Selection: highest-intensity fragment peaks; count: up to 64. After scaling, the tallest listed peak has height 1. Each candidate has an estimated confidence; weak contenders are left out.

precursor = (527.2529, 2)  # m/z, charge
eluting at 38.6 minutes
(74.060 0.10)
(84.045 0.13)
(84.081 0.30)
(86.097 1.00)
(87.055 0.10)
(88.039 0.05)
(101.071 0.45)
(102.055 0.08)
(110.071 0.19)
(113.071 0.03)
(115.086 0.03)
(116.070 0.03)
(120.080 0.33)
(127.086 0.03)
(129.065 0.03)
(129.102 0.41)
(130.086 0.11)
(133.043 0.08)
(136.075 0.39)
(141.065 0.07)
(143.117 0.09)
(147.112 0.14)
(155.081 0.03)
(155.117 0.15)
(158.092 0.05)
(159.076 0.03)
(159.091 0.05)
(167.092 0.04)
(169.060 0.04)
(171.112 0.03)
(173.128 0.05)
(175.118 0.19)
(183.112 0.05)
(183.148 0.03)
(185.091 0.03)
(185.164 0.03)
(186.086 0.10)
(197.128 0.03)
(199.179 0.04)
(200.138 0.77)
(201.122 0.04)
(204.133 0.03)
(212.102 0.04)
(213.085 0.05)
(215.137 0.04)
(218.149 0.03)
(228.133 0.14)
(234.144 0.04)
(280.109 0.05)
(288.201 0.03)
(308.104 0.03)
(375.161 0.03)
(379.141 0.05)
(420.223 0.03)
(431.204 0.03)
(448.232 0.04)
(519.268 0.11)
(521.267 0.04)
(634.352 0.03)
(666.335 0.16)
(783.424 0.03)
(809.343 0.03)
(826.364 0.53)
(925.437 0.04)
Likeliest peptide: [+57.0215]-AVC[+57.0215]FAC[+57.0215]LR
Confidence in the match: good, 85%
Modified residues: carbamidomethylation on the N-terminus, carbamidomethylation on C3 and carbamidomethylation on C6 | Formula: C44H72N14O12S2 | Monoisotopic mass: 1052.4896 Da | Bond coverage: 7 of 7 | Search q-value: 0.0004 | Protein's organism: Phaeodactylum tricornutum
Identified fragments: 86.097 Imm-L/I | 200.138 a2 | 826.364 y6 | 101.071 a1 | 120.080 Imm-F | 175.118 y1 | 666.335 y5 | 228.133 b2 | 519.268 y4 | 133.043 Imm-C(cam) | 379.141 internal-C[+57.0215]FA | 280.109 internal-C[+57.0215]F-CO | 158.092 y1-NH3 | 448.232 y3 | 925.437 y7 | 288.201 y2 | 129.065 b1 | 308.104 internal-C[+57.0215]F | 431.204 y3-NH3 | 809.343 y6-NH3

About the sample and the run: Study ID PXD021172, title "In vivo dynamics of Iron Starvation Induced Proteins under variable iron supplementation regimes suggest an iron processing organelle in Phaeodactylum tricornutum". Sample source (organism): Phaeodactylum tricornutum. The sample: material: cells. For digestion, trypsin was used. Tandem mass spectra were obtained on Q Exactive Plus.